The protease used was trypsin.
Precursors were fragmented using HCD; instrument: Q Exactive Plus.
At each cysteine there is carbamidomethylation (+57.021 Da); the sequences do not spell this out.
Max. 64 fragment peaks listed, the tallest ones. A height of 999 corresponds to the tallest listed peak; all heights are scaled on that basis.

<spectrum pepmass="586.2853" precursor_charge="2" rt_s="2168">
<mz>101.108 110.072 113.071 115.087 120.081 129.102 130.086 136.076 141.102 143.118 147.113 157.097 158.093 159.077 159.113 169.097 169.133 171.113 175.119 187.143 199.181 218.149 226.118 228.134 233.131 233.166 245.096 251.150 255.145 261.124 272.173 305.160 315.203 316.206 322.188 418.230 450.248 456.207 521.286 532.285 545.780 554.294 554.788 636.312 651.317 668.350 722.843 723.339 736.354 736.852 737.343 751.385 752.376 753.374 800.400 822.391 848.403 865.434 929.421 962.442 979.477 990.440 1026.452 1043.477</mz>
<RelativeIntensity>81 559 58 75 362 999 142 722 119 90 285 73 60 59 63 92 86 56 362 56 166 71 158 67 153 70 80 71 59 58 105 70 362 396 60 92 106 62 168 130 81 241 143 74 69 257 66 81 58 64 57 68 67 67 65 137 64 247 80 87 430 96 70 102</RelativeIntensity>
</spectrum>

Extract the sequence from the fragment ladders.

Precursor: m/z 586.2853; charge: 2+; neutral mass: 1170.556 Da.

y fragments, read from the C-terminus, starting with one water and one proton (19.018):
y1 175.119: +156.101 = R
y2 322.188: +147.069 = F
y3 450.248: +128.060 = Q
y4 521.286: +71.038 = A
y5 668.350: +147.064 = F
y7 929.421: +261.071 = possibly C(+57.02) + T, or M(+15.99) + N
y8 1043.477: +114.056 = N
Subtract the last y ion from the whole peptide (MH+): 128.09 = K

These singly charged ions give only part of the sequence: KN<gap 261.071>FAQFR.

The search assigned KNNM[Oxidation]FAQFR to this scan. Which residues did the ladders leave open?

- NM[Oxidation]: calculated 261.078, observed 261.071
Calculated mass 1170.560 Da; observed 1170.556 Da.

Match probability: 99%
Annotation: y1 = 175.119; y2 = 322.188; y3 = 450.248; y4 = 521.286; y5 = 668.350; y7 = 929.421; y8 = 1043.477; y1-NH3 = 158.093; y2-NH3 = 305.160; y5-NH3 = 651.317; y6-CH4SO = 751.385; y7-CH4SO = 865.434; y8-CH4SO = 979.477; y8-NH3 = 1026.452; b2-NH3 = 226.118; a1 = 101.108; Imm-F = 120.081